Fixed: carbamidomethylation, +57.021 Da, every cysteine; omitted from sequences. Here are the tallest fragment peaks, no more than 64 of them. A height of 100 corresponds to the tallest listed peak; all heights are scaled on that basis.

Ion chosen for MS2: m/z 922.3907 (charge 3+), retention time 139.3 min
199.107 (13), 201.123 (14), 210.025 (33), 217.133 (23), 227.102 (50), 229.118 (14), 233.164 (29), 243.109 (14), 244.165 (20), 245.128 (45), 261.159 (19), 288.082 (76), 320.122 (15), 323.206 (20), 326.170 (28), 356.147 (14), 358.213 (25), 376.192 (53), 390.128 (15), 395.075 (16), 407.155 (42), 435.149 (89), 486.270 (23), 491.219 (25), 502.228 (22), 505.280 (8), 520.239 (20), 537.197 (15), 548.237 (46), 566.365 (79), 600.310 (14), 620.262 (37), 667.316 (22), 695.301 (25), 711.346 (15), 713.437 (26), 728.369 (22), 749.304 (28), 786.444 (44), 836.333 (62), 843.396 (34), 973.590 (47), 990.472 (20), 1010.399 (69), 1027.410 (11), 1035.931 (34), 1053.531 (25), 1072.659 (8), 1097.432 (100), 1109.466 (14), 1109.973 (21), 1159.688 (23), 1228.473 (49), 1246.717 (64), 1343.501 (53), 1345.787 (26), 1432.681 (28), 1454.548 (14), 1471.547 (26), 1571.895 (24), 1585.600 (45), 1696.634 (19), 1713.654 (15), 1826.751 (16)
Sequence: N[Deamidated]GDFIFPFLQNQDMSSSSEEDNSR - 75%; alternatively something unlisted - 25%
Fragment annotation: 376.192 [y3], 491.219 [y4], 620.262 [y5], 749.304 [y6], 836.333 [y7], 1010.399 [y9], 1097.432 [y10], 1228.473 [y11], 1343.501 [y12], 1471.547 [y13], 1585.600 [y14], 1713.654 [y15], 1826.751 [y16], 1035.931 [y18 2+], 1109.466 [y19 2+], 288.082 [b3], 435.149 [b4], 548.237 [b5], 695.301 [b6], 1696.634 [y15-NH3], 1027.410 [y18-NH3 2+], 407.155 [a4], 520.239 [a5], 217.133 [internal-FP-CO], 233.164 [internal-FI-CO], 243.109 [internal-QN], 245.128 [internal-FP], 261.159 [internal-FI], 320.122 [internal-GDF], 358.213 [internal-IFP], 486.270 [internal-PFLQ], 505.280 [internal-FIFP], 600.310 [internal-PFLQN], 728.369 [internal-PFLQNQ], 1109.973 [y19 2+ M+1]

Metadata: The origin of the sample is Drosophila melanogaster. Recorded for this sample: material: whole larvae lysate; extract: anti-Myc immunoprecipitation. Protease for the digest: trypsin. Instrument used: Q Exactive.